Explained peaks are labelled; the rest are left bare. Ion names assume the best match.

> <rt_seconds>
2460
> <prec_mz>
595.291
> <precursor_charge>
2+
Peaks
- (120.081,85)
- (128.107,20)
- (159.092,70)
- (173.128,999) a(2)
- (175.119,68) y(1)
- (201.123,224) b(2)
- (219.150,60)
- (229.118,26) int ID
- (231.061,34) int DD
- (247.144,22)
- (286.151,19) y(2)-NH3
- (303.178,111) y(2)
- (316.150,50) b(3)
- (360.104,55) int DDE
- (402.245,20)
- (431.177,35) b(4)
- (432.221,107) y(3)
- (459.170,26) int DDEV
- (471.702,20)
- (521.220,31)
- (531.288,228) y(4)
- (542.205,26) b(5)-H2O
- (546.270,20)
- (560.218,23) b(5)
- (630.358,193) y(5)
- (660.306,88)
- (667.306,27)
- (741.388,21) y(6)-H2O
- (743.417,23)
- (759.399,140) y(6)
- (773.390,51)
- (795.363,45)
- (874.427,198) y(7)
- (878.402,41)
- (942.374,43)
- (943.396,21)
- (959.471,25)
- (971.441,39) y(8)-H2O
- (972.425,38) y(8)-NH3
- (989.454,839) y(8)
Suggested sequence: SIDDEVVEQR
Match confidence: 99%
Modifications: none | Molecular formula: C48H80N14O21 | Bond coverage: 8 of 9 | Measured neutral mass: 1188.567 Da

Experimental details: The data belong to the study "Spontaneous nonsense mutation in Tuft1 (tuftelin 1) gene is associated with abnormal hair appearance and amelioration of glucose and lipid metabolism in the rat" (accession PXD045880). Species of origin: Rattus norvegicus. Recorded for this sample: strain: BXH6 recombinant inbred; material: liver; genotype: Tuft1 nonsense mutant. Digestion of the proteins employed trypsin. MS instrument: Orbitrap Exploris 480 | fragmentation: HCD.